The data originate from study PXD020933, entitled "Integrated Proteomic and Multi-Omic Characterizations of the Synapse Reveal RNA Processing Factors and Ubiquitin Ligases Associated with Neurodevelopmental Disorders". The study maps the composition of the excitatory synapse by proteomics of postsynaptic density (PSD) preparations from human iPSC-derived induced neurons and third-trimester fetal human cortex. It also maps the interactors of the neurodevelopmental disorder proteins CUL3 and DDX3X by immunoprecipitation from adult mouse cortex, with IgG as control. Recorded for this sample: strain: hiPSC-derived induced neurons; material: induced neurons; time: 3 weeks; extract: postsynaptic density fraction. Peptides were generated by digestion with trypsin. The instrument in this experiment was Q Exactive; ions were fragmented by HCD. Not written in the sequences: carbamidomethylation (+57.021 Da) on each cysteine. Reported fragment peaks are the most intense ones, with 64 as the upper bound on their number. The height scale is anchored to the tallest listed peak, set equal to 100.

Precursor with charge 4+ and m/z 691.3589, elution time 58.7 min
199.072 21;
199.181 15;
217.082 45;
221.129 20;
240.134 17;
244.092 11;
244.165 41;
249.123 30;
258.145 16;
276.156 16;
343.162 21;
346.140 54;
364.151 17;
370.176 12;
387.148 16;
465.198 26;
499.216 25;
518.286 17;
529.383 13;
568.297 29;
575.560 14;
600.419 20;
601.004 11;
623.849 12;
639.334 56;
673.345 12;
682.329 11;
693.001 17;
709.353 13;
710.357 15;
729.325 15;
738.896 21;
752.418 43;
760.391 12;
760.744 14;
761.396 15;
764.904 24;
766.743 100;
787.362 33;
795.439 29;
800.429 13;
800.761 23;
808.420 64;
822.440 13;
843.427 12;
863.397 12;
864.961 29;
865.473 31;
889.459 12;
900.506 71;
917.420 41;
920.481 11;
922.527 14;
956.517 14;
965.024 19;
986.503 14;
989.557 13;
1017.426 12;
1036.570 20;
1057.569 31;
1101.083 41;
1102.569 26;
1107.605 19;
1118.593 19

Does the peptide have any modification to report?
No, nothing to report.

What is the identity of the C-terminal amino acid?
Residue: lysine (K).

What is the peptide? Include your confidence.
#1 DTFTPSGQEPILTEKETELKLEEK, 0.99

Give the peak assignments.
276.156 → y2
518.286 → y4
989.557 → y8
1118.593 → y9
623.849 → y10^2+
738.896 → y12^2+
795.439 → y13^2+
900.506 → y15^2+
965.024 → y16^2+
1057.569 → y18^2+
1101.083 → y19^2+
766.743 → y20^3+
800.429 → y21^3+
217.082 → b2
364.151 → b3
465.198 → b4
258.145 → y2-H2O
956.517 → y16-NH3^2+
199.072 → b2-H2O
346.140 → b3-H2O
343.162 → int. TPSG
370.176 → int. PSGQ
499.216 → int. PSGQE
800.761 → y21^3+ M+1

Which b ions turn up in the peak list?
b2, b3 and b4.